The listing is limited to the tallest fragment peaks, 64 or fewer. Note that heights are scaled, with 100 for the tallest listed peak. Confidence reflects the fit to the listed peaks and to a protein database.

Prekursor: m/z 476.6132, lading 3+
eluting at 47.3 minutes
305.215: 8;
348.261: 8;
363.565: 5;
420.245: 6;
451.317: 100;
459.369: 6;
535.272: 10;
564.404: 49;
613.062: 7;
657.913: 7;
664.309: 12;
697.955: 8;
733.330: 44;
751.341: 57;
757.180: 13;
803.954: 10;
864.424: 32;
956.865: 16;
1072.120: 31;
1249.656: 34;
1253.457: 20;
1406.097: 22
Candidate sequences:
- [+304.2071]-DDESLIK[+304.2071] (0.99)
Molecular formula: C50[13C]14H108N10[15N]4O21
Calculated monoisotopic mass: 1426.8165 Da
Bond coverage: 6 of 6
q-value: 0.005
Measured neutral mass: 1426.818 Da
Order taken from the database: none
Matched peaks:
* 451.317 = y1
* 564.404 = y2
* 420.245 = b1
* 535.272 = b2
* 664.309 = b3
* 751.341 = b4
* 864.424 = b5
* 733.330 = b4-H2O
* 305.215 = whole tag

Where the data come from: Sample organism: Homo sapiens. The proteins had been digested by trypsin. Spectrometer: Q Exactive.